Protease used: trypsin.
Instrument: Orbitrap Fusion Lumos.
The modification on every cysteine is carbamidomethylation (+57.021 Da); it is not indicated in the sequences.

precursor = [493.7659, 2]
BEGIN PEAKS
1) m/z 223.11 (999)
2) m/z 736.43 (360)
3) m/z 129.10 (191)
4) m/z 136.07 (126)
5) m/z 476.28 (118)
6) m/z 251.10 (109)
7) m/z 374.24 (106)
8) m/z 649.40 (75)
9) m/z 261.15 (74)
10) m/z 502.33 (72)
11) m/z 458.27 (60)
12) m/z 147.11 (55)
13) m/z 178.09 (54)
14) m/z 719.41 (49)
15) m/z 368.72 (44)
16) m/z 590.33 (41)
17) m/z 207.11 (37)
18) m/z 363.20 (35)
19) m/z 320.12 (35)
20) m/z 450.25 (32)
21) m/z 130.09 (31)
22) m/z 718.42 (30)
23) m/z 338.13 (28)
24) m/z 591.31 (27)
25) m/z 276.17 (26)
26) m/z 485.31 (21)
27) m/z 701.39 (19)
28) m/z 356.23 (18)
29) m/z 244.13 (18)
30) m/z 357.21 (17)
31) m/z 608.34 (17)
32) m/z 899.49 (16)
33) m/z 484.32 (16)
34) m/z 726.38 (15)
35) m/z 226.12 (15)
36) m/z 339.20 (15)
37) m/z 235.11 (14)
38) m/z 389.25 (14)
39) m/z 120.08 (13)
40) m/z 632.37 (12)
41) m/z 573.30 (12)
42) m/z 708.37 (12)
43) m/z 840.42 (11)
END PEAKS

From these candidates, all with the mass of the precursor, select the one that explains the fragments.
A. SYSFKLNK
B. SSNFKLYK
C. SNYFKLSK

A (SYSFKLNK).

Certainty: 0.99
Labelled peaks:
* 147.11 = y1
* 261.15 = y2
* 374.24 = y3
* 502.33 = y4
* 649.40 = y5
* 736.43 = y6
* 368.72 = y6^2
* 899.49 = y7
* 450.25 = y7^2
* 251.10 = b2
* 338.13 = b3
* 726.38 = b6
* 840.42 = b7
* 129.10 = y1-H2O
* 130.09 = y1-NH3
* 244.13 = y2-NH3
* 356.23 = y3-H2O
* 357.21 = y3-NH3
* 484.32 = y4-H2O
* 485.31 = y4-NH3
* 632.37 = y5-NH3
* 718.42 = y6-H2O
* 719.41 = y6-NH3
* 320.12 = b3-H2O
* 708.37 = b6-H2O
* 223.11 = a2
* 207.11 = int SF-CO
* 235.11 = int SF
* 276.17 = int FK
* 363.20 = int SFK
* 389.25 = int FKL
* 476.28 = int SFKL
* 120.08 = Imm-F
* 136.07 = Imm-Y